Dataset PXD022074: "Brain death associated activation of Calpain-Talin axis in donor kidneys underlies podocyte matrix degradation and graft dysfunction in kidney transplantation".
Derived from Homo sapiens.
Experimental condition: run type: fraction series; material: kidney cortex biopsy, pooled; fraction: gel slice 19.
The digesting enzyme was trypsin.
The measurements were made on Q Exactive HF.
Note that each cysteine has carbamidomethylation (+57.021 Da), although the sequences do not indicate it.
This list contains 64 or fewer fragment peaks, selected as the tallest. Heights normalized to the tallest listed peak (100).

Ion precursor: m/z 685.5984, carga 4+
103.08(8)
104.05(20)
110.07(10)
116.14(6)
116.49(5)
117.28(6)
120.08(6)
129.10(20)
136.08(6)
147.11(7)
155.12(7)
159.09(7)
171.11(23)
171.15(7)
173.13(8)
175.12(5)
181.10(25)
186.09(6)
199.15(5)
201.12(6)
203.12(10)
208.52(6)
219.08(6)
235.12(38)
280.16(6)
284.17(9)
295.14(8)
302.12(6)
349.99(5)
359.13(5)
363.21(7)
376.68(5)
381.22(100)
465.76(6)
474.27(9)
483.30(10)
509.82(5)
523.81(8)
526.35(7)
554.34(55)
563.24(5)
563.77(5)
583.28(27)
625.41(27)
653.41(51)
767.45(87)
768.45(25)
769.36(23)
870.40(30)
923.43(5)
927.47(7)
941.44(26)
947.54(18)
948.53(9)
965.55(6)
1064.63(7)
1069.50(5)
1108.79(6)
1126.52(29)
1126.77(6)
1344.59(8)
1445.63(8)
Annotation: y_1 +K = 147.11 | y_2 +H = 284.17 | y_3 +P = 381.22 | y_5 +SD = 583.28 | y_6 +W = 769.36 | y_7 +T = 870.40 | y_8 +A = 941.44 | y_9 +Q = 1069.50 | y_10 +G = 1126.52 | y_10(2+) = 563.77 | y_12 +SM = 1344.59 | y_13 +T = 1445.63 | b_4 = 483.30 | b_5 +A = 554.34 | b_6 +V = 653.41 | b_7 +N = 767.45 | b_9 +PT = 965.55 | b_10 +V = 1064.63 | y_1-18 = 129.10 | y_3-18 = 363.21 | y_6-17(2+) = 376.68 | y_8-18 = 923.43 | b_9-18 = 947.54 | b_9-17 = 948.53 | b_9-18(2+) = 474.27 | b_10-18(2+) = 523.81 | a_6 = 625.41 | int(AV) = 171.11 | int(VV-28) = 171.15 | int(TV-28) = 173.13 | int(NA) = 186.09 | int(VV) = 199.15 | int(TV) = 201.12 | int(SM) = 219.08 | int(PH) = 235.12 | Imm-M = 104.05 | Imm-H = 110.07 | Imm-W = 159.09
Peptide call: IRVNAVNPTVVMTSMGQATWSDPHK (prob. 99%)
PTMs: none; Formula: C118H191N35O36S2; Precursor error: +0.5 ppm; Cleavages seen: 17 of 24; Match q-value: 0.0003; Source protein: L-xylulose reductase (DCXR, Q7Z4W1); Organism: Homo sapiens; Residues the ladder does not order: I1-N4, P8-T9, V11-M12, S14-M15, S21-D22